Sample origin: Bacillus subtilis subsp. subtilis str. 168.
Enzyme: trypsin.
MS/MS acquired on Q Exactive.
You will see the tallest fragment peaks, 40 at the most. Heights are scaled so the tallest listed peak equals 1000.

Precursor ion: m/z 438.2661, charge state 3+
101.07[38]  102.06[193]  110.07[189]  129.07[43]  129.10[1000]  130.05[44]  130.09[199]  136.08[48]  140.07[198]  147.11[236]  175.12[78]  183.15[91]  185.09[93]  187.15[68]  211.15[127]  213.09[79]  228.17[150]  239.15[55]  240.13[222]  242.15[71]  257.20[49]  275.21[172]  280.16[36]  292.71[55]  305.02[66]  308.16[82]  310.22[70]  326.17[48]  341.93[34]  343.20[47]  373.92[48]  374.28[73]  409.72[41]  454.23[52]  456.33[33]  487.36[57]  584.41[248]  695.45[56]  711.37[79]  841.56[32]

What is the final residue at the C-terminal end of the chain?
Residue: lysine (K).

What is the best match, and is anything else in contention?
ETLQKEPLVKK
ID confidence: 99%

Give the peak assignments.
129.10,y1-H2O
584.41,y5
147.11,y1
130.09,y1-NH3
102.06,a1
275.21,y2
213.09,b2-H2O
711.37,b6-H2O
374.28,y3
310.22,internal PLV
487.36,y4
695.45,y6-H2O
292.71,y5²⁺
454.23,b4-H2O
257.20,y2-H2O
326.17,b3-H2O
343.20,internal TLQ
101.07,Imm-Q
841.56,y7

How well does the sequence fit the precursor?
Taking 438.2660 as the calculated m/z, the error equals +0.2 ppm.

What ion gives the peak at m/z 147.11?
You are looking at y1 at m/z 147.11, which corresponds to the last residue (K), charge 1+.